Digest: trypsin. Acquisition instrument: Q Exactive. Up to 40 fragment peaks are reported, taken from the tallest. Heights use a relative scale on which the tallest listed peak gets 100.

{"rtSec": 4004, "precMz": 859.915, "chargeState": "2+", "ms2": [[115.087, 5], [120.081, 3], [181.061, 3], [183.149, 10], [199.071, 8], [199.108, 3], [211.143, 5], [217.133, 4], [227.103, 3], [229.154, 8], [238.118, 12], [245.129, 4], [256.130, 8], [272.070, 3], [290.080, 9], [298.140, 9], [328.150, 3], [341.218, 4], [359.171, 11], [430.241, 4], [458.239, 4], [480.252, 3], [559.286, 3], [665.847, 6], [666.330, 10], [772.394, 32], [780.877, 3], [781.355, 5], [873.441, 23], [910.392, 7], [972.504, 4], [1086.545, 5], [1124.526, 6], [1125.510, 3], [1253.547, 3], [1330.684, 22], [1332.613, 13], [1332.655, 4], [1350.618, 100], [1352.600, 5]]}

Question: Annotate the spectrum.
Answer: 480.252 is y4, 666.330 is y6, 781.355 is y7, 910.392 is y8, 1124.526 is y10, 1253.547 is y11, 1350.618 is y12, 780.877 is y14++, 256.130 is b3, 1332.613 is y12-H2O, 238.118 is b3-H2O, 183.149 is internal PL-CO, 199.108 is internal TP, 211.143 is internal PL, 227.103 is internal PE, 328.150 is internal PET, 120.081 is Imm-F

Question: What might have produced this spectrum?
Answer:
- GTPLPETLEDGETFGR 0.99

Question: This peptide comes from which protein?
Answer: GH28654p (CG8654-RA, Q7K3M6), residues 481 to 496.